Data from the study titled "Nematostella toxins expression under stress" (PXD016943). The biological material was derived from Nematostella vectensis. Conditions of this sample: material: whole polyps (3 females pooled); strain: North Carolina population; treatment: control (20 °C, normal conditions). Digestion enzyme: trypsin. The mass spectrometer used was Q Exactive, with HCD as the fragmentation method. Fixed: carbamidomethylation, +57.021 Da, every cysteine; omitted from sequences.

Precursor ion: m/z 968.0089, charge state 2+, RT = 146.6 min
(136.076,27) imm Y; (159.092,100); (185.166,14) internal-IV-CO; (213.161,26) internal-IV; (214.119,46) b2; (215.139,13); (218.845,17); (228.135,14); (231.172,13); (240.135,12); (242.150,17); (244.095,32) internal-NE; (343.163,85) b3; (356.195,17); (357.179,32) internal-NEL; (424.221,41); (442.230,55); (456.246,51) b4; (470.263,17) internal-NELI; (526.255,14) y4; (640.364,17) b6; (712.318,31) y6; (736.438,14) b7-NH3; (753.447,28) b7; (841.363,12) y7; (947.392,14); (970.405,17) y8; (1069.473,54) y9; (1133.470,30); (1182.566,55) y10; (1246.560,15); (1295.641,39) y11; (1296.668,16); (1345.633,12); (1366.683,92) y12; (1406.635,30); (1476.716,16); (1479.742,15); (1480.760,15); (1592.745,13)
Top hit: VNELIALIVEEGEDYTK (0.99)
PTMs: none | Elemental formula: C86H139N19O31 | Monoisotopic mass: 1933.9884 Da | Precursor mass error: +7.6 ppm | Protein: Dihydrolipoamide acetyltransferase component of pyruvate dehydrogenase complex (NEMVEDRAFT_v1g190464, A7SJI4) | Species: Nematostella vectensis | Neutral mass: 1934.003 Da | Residues whose order the peaks leave open: V1-N2, G12-E13, D14-K17